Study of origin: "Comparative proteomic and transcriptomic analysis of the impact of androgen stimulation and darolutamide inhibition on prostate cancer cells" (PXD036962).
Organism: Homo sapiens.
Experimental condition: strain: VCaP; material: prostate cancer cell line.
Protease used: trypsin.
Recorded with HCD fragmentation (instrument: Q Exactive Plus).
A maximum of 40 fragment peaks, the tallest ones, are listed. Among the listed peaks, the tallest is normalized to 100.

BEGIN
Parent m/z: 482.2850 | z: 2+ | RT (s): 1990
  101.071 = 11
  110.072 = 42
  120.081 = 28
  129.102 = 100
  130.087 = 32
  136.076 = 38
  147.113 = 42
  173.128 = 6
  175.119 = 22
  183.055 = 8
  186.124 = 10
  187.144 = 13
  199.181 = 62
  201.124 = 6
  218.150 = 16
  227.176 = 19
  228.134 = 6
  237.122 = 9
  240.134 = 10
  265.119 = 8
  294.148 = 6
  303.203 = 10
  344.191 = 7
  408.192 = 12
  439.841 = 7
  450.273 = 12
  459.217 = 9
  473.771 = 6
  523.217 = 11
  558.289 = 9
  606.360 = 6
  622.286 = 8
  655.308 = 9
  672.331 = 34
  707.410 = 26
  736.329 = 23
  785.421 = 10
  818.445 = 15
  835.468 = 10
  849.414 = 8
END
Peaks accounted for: 147.113 = y1, 303.203 = y3, 450.273 = y4, 606.360 = y6, 707.410 = y7, 835.468 = y8, 129.102 = y1-H2O, 130.087 = y1-NH3, 818.445 = y8-NH3, 240.134 = b2-NH3, 473.771 = precursor-NH3++, 101.071 = imm. Q, 120.081 = imm. F
Likeliest peptide: KQTGVFGVK
Assignment confidence: very strong, 99%
Mods: none
Formula: C44H74N12O12
Calculated mass: 962.5549 Da
Share of listed intensity explained: 43%
Bonds covered: 6 of 8
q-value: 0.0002
Observed mass: 962.555 Da
Stretches of unproven order: G4-V5, G7-V8
Likely interfering peptide: ILNVDNM[Oxidation]K, 2+, precursor 481.75. Ions: 227.176 = b2, 294.148 = y2, 408.192 = y3, 523.217 = y4, 622.286 = y5, 736.329 = y6, 849.414 = y7